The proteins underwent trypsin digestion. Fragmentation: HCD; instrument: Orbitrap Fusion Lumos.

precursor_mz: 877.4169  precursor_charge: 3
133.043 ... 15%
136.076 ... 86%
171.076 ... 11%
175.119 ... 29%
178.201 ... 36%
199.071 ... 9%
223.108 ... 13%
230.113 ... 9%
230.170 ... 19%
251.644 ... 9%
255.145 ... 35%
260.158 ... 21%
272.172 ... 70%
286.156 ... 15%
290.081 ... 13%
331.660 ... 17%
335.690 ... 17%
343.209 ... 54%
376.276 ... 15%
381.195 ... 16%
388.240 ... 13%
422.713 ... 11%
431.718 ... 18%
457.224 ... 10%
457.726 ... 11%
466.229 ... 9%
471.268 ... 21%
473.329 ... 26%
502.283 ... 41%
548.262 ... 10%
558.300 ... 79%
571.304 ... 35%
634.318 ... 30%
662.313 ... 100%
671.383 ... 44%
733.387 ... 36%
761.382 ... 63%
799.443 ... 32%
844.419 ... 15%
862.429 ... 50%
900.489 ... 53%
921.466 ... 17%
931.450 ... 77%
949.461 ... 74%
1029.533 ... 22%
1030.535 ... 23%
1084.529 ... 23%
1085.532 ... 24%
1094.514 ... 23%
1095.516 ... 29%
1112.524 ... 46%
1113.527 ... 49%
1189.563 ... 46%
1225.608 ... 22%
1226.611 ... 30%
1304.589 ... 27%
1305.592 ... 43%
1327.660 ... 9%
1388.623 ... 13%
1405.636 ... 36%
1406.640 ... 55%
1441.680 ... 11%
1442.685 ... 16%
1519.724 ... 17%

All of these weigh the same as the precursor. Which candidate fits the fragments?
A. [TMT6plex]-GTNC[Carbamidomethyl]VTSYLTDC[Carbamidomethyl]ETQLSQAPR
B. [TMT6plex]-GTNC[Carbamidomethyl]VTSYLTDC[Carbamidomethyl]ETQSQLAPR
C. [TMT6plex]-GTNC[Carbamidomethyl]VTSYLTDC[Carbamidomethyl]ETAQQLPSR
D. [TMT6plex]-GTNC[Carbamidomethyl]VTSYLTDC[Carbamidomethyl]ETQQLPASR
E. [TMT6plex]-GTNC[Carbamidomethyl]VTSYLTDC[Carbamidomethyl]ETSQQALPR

The peptide is [TMT6plex]-GTNC[Carbamidomethyl]VTSYLTDC[Carbamidomethyl]ETQLSQAPR (A). Match counts for b and y ions: 21 for A, 19 for B, 16 for C, 17 for D and 17 for E.

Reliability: confident, 99%
Peak labels:
m/z 133.043: imm C(cam)
m/z 136.076: imm Y
m/z 175.119: y1
m/z 230.113: internal-TQ
m/z 230.170: intact tag
m/z 255.145: y2-NH3
m/z 272.172: y2
m/z 290.081: internal-C[Carbamidomethyl]E
m/z 343.209: y3
m/z 388.240: b2
m/z 471.268: y4
m/z 502.283: b3
m/z 558.300: y5
m/z 634.318: a4
m/z 662.313: b4
m/z 671.383: y6
m/z 733.387: a5
m/z 761.382: b5
m/z 799.443: y7
m/z 844.419: b6-H2O
m/z 862.429: b6
m/z 900.489: y8
m/z 921.466: a7
m/z 931.450: b7-H2O
m/z 949.461: b7
m/z 1029.533: y9
m/z 1030.535: y9 M+1
m/z 1084.529: a8
m/z 1085.532: a8 M+1
m/z 1094.514: b8-H2O
m/z 1095.516: b8-H2O M+1
m/z 1112.524: b8
m/z 1113.527: b8 M+1
m/z 1189.563: y10
m/z 1225.608: b9
m/z 1226.611: b9 M+1
m/z 1304.589: y11
m/z 1388.623: y12-NH3
m/z 1405.636: y12
m/z 1406.640: y12 M+1
m/z 1441.680: b11
m/z 1442.685: b11 M+1